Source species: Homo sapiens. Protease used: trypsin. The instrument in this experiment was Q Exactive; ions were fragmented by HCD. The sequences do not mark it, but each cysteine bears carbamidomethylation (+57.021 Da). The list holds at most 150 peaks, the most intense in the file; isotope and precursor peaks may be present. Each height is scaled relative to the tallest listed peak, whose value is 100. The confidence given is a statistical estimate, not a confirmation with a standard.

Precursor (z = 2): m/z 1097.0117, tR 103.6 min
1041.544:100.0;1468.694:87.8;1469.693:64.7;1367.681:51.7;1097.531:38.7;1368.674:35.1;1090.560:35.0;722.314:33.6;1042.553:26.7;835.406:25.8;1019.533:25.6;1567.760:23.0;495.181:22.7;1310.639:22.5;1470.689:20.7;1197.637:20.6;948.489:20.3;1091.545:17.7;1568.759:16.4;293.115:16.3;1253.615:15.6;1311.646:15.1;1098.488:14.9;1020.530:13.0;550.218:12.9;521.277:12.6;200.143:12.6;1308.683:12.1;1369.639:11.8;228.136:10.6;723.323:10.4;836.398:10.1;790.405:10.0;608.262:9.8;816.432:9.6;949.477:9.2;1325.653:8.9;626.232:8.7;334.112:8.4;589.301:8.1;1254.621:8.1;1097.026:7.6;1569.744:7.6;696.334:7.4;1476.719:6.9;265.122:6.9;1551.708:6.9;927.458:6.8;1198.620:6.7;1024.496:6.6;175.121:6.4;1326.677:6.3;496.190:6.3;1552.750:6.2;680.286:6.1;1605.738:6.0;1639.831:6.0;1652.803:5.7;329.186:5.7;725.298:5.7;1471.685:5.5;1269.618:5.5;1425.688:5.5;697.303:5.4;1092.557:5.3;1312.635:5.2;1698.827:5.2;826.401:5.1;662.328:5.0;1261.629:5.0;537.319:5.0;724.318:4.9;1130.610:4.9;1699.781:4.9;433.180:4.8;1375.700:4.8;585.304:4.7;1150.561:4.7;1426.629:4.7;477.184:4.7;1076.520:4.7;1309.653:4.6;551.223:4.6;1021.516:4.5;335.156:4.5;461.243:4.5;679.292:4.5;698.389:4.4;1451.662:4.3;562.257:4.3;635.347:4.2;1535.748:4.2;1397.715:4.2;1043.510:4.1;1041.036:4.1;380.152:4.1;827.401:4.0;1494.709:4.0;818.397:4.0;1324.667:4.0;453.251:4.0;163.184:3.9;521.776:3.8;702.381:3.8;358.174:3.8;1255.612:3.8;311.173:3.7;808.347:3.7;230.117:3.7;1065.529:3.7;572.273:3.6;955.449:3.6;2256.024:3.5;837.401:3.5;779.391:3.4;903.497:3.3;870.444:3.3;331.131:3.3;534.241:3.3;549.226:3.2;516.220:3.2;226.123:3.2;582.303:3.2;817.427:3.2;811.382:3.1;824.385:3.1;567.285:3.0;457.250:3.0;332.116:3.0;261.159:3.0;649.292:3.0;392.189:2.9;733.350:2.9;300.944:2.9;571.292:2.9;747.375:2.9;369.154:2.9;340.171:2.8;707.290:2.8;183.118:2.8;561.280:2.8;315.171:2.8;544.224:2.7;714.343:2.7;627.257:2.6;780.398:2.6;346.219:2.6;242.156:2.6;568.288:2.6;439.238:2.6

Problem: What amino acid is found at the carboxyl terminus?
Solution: Residue: arginine (R).

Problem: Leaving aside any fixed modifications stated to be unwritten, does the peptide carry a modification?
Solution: The answer is no.

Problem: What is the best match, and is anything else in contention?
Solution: YESDMVTGGYAALINLCCR, 99%

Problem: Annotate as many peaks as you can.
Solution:
175.12	y1
265.12	a2
293.12	b2
315.17	int. VTGG
332.12	int. ESD
334.11	int. SDM
335.16	y2
380.15	b3
433.18	int. SDMV
495.18	b4
608.26	y4
626.23	b5
707.29	b6-H2O
722.31	y5
723.32	y5 M+1
725.30	b6
835.41	y6
948.49	y7
1019.53	y8
1020.53	y8 M+1
1090.56	y9
1253.62	y10
1254.62	y10 M+1
1310.64	y11
1311.65	y11 M+1
1367.68	y12
1368.67	y12 M+1
1451.66	y13-NH3
1468.69	y13
1469.69	y13 M+1
1470.69	y13 M+2
1471.69	y13 M+3
1567.76	y14
1568.76	y14 M+1
1698.83	b16
Another precursor seems to contribute: NLTQQLQTTCHTLLSNIQGVPQNIQDQAK/3 at m/z 1097.91, with b2 228.14, b3 329.19, b4 457.25, y4 461.24, b5 585.30, y5 589.30, b6 698.39, y7 816.43, y9 1041.54, y11 1197.64